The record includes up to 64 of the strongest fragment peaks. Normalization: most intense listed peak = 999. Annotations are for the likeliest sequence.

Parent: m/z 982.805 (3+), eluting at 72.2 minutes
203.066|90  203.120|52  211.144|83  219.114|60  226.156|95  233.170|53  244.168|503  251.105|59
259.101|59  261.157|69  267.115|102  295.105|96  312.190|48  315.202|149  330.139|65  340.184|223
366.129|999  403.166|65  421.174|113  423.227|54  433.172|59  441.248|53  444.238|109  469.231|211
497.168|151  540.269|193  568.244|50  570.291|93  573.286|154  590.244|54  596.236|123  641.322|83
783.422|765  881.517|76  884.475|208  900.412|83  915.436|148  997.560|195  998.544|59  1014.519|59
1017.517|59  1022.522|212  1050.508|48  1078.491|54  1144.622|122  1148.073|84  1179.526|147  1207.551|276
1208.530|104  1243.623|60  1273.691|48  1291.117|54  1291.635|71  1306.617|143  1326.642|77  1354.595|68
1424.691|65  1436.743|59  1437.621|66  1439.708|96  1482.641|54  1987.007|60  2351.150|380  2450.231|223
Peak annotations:
b3	366.129
y7	783.422
y2	244.168
y21	2351.150
int. PLE	340.184
y22	2450.231
y18 2+	1022.522
int. PLEE	469.231
y8	884.475
y9	997.560
int. PLEEA	540.269
y5	573.286
b4	497.168
y3	315.202
b5	596.236
y10	1144.622
y4	444.238
y2-H2O	226.156
b2	203.066
int. PL	211.144
int. FL	261.157
y17	1987.007
y12	1436.743
int. PAEYE	590.244
y23 2+	1291.117
a5	568.244
int. LTP	312.190
Top hit: SDYMVGSYGPRPAEYEFLTPLEEAPK (prob. 99%)
Elemental formula: C134H196N30O43S | Calculated monoisotopic mass: 2945.3793 Da | Cleavages seen: 15 of 25 | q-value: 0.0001 | Source protein: Rho GDP-dissociation inhibitor 1 (ARHGDIA, A0A8C7S5Q6) | Protein positions: 143-168 | Organism: Oncorhynchus mykiss | Precursor neutral mass: 2945.393 Da

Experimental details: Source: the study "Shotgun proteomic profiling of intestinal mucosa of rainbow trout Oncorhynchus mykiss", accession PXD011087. This one is from Oncorhynchus mykiss. Posterior intestinal mucosa scraped, pooled from 3 fish, lysed in urea/thiourea/CHAPS buffer, FASP digestion with trypsin/Lys-C, iRT peptides spiked; microflow C18 LC on TripleTOF 5600+, information-dependent acquisition (Top-40) for library, SWATH for quantification. Experimental condition: material: posterior intestinal mucosa; treatment: Yersinia ruckeri biotype 1 (CSF007-82) bath exposure; time: 3 days post exposure; extract: FASP tryptic digest. The digesting enzyme was trypsin. The instrument used was TripleTOF 5600.